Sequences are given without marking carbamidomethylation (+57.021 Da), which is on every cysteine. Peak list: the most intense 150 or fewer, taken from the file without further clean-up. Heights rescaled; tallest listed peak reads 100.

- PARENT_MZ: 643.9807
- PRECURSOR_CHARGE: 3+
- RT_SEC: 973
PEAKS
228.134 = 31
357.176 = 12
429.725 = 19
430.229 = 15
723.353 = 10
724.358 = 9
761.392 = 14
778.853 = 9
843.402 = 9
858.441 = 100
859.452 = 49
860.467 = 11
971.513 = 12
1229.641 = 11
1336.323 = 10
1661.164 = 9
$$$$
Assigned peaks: 761.39 -> y_6, 858.44 -> y_7 +P, 429.73 -> y_7 2+, 971.51 -> y_8 +L, 1229.64 -> y_11 +GSN, 723.35 -> y_13 2+ +SE, 228.13 -> b_2 +IN, 357.18 -> b_3 +E, 843.40 -> y_15-NH3 2+, 430.23 -> y_7 2+ isotope
Candidate sequences:
- INEQSEGSNLPSEQNKR (0.90)
Calculated monoisotopic mass: 1928.9188 Da
Precursor error: +0.8 ppm
Bonds covered: 7 of 16
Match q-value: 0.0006
Measured neutral mass: 1928.920 Da
Order not fixed by the main ion series: I1-N2, S5-E6, G7-N9, S12-R17

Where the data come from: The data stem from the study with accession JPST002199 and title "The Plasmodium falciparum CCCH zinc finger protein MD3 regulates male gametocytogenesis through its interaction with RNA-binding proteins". The study asks how the CCCH zinc finger protein MD3 controls male gametocyte development in Plasmodium falciparum. Proximity labelling (BioID) of MD3 in gametocytes, followed by mass spectrometry of the biotinylated proteins, was used to map its interaction network. BioID proximity labelling in gametocytes, streptavidin enrichment of biotinylated proteins, then LC-MS/MS proteomics. Sample details: organism: Plasmodium falciparum. The digesting enzyme was trypsin. Fragmentation by HCD.